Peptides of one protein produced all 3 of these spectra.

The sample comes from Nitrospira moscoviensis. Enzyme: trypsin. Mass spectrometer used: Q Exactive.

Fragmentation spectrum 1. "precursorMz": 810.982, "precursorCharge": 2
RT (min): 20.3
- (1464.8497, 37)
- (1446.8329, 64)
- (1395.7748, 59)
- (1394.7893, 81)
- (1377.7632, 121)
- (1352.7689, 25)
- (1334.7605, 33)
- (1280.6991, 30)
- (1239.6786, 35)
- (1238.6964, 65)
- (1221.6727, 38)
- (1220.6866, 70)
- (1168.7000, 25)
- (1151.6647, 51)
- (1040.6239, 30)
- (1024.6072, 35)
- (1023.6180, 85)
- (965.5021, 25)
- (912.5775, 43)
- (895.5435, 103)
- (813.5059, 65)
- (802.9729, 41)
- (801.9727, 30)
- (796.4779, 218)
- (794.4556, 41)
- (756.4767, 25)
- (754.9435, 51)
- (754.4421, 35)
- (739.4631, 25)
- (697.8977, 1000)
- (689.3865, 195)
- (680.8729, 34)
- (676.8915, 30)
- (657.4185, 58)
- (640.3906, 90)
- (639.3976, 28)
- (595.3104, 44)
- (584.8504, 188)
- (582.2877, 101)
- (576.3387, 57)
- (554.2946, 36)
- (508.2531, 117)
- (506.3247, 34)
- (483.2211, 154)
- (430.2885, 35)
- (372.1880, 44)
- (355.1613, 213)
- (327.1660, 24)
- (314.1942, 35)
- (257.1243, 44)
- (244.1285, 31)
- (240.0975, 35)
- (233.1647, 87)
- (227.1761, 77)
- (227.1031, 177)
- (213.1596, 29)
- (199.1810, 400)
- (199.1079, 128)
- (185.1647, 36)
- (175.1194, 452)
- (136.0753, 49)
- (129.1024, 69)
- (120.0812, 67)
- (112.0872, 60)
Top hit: LIPEQQVGVNIVRR [very strong]
Identified fragments: immonium R-NH3 112.09, y1+ 175.12, IV-CO internal 185.16, PE-CO internal 199.11, a2+ 199.18, IV internal 213.16, PE internal 227.10, b2+ 227.18, QQ internal 257.12, y2-NH3+ 314.19, PEQ internal 355.16, y3+ 430.29, PEQQ internal 483.22, y10-NH3++ 576.34, PEQQV internal 582.29, y10++ 584.85, y5-NH3+ 640.39, y5+ 657.42, y12-NH3++ 689.39, y12++ 697.90, y6-NH3+ 739.46, y13++ 754.44, y13++ isotope 754.94, y6+ 756.48, y7-NH3+ 796.48, precursor-H2O++ 801.97, y7+ 813.51, y8-NH3+ 895.54, y8+ 912.58, y9-NH3+ 1023.62, y9+ 1040.62, y10-NH3+ 1151.66, y10+ 1168.70, y11-NH3+ 1280.70, y12-NH3+ 1377.76, y12+ 1394.79, b13+ 1446.83

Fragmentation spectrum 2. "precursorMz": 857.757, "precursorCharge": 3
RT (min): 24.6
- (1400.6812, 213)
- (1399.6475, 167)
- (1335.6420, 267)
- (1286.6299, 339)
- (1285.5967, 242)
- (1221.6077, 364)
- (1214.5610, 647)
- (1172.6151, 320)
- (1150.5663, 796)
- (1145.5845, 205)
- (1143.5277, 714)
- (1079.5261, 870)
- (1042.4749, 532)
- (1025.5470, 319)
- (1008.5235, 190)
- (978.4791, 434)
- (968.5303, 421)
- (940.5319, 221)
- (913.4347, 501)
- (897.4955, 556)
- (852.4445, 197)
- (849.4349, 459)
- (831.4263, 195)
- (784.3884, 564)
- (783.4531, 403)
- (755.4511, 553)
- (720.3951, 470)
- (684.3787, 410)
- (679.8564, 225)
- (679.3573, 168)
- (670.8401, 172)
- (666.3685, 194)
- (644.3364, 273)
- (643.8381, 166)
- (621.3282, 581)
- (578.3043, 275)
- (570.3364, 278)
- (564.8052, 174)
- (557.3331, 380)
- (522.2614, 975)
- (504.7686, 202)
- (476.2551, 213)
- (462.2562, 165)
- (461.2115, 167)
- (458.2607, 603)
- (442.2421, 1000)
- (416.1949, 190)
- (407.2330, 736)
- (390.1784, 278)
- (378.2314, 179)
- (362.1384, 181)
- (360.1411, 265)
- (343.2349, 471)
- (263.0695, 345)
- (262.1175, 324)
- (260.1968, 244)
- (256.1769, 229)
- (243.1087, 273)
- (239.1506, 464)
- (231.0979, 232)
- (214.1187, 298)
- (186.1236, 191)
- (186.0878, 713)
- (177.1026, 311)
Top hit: VRADKNVNAGFNAATEEYVDM(ox)IK [very strong]
Identified fragments: NA internal 186.09, NV-CO internal 186.12, NV internal 214.12, TE internal 231.10, b2-NH3+ 239.15, NAG internal 243.11, b2+ 256.18, y2+ 260.20, FN internal 262.12, DM(ox) internal 263.07, y3-CH4SO+ 343.23, TEE internal 360.14, VDM(ox) internal 362.14, NAGF internal 390.18, y3+ 407.23, b4+ 442.24, y4-CH4SO+ 458.26, b9-NH3++ 476.26, b10-NH3++ 504.77, y4+ 522.26, y5-CH4SO+ 557.33, b5+ 570.34, b11-NH3++ 578.30, y5+ 621.33, b12++ 643.84, b6-H2O+ 666.37, b13-NH3++ 670.84, b13++ 679.36, b13++ isotope 679.86, b6+ 684.38, y6-CH4SO+ 720.40, a7+ 755.45, b7+ 783.45, y6+ 784.39, y7-CH4SO+ 849.43, b8+ 897.50, y7+ 913.43, a9+ 940.53, b9+ 968.53, y8-CH4SO+ 978.48, b10-NH3+ 1008.52, b10+ 1025.55, y8+ 1042.47, y9-CH4SO+ 1079.53, y9+ 1143.53, y10-CH4SO+ 1150.57, b11+ 1172.62, y10+ 1214.56, y11-CH4SO+ 1221.61, y11+ 1285.60, y12-CH4SO+ 1335.64, y12+ 1399.65

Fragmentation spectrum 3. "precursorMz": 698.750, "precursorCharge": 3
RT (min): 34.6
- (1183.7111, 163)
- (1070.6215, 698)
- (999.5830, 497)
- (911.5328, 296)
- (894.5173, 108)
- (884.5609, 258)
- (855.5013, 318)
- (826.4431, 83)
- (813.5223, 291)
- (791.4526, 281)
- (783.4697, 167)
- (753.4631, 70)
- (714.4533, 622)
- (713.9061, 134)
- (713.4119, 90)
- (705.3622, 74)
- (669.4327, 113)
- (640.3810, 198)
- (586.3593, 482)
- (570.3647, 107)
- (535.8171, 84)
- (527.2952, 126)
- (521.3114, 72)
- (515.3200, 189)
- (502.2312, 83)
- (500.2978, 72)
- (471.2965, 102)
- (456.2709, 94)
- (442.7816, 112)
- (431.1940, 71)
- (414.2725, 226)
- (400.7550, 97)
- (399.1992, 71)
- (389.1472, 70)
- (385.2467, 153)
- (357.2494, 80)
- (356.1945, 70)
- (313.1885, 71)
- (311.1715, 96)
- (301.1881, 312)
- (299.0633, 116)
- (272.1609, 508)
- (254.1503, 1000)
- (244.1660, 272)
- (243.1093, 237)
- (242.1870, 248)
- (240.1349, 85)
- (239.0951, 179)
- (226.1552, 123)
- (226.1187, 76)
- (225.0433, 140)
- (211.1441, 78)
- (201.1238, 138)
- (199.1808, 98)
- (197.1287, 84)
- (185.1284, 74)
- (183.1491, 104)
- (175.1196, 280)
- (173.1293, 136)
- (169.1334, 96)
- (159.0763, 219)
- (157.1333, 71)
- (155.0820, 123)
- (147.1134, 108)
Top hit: ASILKGVNQLADAVKATLGPK [very strong]
Identified fragments: y1+ 147.11, GP internal 155.08, LA-CO internal 157.13, b2+ 159.08, SI-CO internal 173.13, LA internal 185.13, SI internal 201.12, y2-H2O+ 226.16, LK internal 242.19, NQ internal 243.11, y2+ 244.17, b3-H2O+ 254.15, b3+ 272.16, y3+ 301.19, QLA internal 313.19, NQL internal 356.19, a4+ 357.25, b4+ 385.25, GVNQ internal 399.20, y4+ 414.27, y9++ 442.78, b9++ 456.27, y10++ 500.30, y5+ 515.32, y11-NH3++ 527.30, y11++ 535.82, b6+ 570.36, y6+ 586.36, b7+ 669.43, y14++ 713.41, y7+ 714.45, b8+ 783.47, y16++ 791.45, y8+ 813.52, y17++ 855.50, y9+ 884.56, b9-NH3+ 894.52, b9+ 911.53, y10+ 999.58, y11+ 1070.62, y12+ 1183.71

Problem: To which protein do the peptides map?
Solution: Chaperonin GroEL (groEL, A0A0K2G9S5).

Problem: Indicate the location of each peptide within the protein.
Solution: ASILKGVNQLADAVKATLGPK (13-33), LIPEQQVGVNIVRR (430-443), VRADKNVNAGFNAATEEYVDMIK (467-489).

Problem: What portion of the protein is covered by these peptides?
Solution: Coverage 11% (58/545 residues).